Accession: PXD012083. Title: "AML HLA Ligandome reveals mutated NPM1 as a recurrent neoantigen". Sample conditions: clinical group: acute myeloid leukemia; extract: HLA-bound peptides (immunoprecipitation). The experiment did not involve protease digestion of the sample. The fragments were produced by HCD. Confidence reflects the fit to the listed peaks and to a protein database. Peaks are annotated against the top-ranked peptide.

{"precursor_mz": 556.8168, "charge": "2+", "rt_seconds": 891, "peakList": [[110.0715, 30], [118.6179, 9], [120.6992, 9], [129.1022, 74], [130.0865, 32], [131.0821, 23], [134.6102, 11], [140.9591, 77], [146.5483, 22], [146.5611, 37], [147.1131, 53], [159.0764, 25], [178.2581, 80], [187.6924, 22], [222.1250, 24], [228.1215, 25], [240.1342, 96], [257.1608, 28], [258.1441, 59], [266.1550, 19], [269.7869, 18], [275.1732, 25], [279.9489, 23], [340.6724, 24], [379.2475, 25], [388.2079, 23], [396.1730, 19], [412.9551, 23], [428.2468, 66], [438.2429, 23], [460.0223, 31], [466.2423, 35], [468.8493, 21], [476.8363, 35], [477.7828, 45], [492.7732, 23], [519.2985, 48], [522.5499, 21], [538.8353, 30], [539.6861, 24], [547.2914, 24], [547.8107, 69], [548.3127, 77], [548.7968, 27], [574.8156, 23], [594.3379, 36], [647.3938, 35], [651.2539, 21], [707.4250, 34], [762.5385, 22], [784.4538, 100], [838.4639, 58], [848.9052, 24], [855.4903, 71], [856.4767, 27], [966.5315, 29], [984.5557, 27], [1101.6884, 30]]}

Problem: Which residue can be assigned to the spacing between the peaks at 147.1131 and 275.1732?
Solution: Delta = 128.0601; match: glutamine (Q) (residue mass 128.0586).

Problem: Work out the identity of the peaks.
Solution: 784.45 (y6) | 240.13 (b3-H2O) | 548.31 (precursor-H2O++ isotope) | 129.10 (y1-H2O) | 855.49 (y7) | 547.81 (precursor-H2O++) | 428.25 (y7++) | 258.14 (b3) | 838.46 (b8) | 147.11 (y1) | 519.30 (y4) | 477.78 (y8++) | 594.34 (b6) | 647.39 (y5) | 466.24 (b5) | 707.43 (b7) | 130.09 (y1-NH3) | 110.07 (H immonium) | 966.53 (b9) | 257.16 (y2-H2O) | 379.25 (internal-HKI) | 159.08 (b2) | 275.17 (y2) | 131.08 (a2)

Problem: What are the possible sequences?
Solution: GTVAHKIMQK (99%)

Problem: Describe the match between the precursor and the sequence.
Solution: Calc. m/z 556.8159, error +1.7 ppm.